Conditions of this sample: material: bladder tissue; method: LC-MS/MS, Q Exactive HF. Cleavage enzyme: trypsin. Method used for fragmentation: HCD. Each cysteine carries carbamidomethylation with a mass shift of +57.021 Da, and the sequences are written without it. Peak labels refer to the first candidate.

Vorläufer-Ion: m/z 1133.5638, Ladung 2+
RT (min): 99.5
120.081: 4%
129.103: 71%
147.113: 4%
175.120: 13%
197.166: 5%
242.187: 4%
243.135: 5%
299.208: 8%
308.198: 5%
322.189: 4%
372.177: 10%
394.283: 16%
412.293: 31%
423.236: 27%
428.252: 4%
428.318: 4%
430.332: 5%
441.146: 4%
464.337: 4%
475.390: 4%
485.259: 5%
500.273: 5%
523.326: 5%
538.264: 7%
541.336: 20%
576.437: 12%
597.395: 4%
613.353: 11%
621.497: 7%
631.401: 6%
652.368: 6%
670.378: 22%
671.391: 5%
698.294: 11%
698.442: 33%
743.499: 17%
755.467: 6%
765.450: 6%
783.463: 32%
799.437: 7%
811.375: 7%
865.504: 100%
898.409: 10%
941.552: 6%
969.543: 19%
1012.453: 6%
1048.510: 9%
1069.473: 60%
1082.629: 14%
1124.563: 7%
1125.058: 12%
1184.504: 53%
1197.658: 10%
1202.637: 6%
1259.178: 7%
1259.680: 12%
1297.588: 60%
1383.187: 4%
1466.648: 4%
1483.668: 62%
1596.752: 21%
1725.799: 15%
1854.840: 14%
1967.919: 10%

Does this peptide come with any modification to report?
None to report.

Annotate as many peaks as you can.
175.120 = y1+, 322.189 = y2+, 423.236 = y3+, 538.264 = y4+, 698.294 = y5+, 811.375 = y6+, 898.409 = y7+, 1012.453 = y8+, 1069.473 = y9+, 1184.504 = y10+, 1297.588 = y11+, 1483.668 = y12+, 1596.752 = y13+, 1725.799 = y14+, 1854.840 = y15+, 1967.919 = y16+, 1048.510 = y17++, 299.208 = b3+, 412.293 = b4+, 541.336 = b5+, 670.378 = b6+, 783.463 = b7+, 969.543 = b8+, 1082.629 = b9+, 1197.658 = b10+, 1466.648 = y12-NH3+, 394.283 = b4-H2O+, 523.326 = b5-H2O+, 652.368 = b6-H2O+, 765.450 = b7-H2O+, 755.467 = a7+, 941.552 = a8+, 1124.563 = precursor-H2O++, 1125.058 = precursor-NH3++, 242.187 = int. LK, 243.135 = int. LE, 372.177 = int. LEE, 485.259 = int. LEEL, 500.273 = int. KLEE, 120.081 = imm F

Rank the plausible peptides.
GLKLEELWLDGNSLCDTFR, 99%

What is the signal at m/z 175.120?
You are looking at y1+ at m/z 175.120, which corresponds to the last residue (R), charge 1+.